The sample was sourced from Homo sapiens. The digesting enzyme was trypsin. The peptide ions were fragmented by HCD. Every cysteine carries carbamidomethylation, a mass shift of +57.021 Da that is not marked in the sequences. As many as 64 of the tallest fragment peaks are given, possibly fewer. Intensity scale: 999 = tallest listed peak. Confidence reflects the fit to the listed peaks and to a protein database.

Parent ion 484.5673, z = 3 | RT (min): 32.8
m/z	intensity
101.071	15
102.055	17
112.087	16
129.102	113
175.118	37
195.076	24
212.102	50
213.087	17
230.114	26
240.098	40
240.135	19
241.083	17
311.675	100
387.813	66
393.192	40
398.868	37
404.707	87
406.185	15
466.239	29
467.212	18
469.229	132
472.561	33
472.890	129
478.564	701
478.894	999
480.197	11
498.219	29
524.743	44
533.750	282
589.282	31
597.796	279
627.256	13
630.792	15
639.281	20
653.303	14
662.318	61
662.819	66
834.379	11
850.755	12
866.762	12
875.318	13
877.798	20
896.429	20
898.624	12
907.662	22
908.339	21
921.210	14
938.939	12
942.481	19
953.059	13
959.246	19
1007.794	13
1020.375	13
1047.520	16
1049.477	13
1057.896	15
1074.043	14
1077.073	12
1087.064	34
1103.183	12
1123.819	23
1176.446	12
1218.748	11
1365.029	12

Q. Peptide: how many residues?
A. 11 amino acid residues.

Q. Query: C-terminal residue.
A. The residue is arginine (R).

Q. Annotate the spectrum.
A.
- 175.118: y(1) +R
- 466.239: y(3) +YQ
- 311.675: y(4)++ +R
- 404.707: y(6)++ +AD
- 469.229: y(7)++ +E
- 533.750: y(8)++ +E
- 597.796: y(9)++ +K
- 398.868: y(9)+++
- 662.318: y(10)++ +E
- 1049.477: y(8)-NH3
- 524.743: y(8)-H2O++
- 589.282: y(9)-NH3++
- 240.098: b(2)-H2O
- 241.083: b(2)-NH3
- 498.219: b(4)-NH3
- 627.256: b(5)-NH3
- 101.071: a(1)
- 230.114: a(2)
- 478.564: precursor-H2O+++
- 478.894: precursor-NH3+++
- 102.055: imm E
- 112.087: imm R-NH3
- 662.819: y(10)++ isotope

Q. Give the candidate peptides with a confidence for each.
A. QEKEEADRYQR - almost certain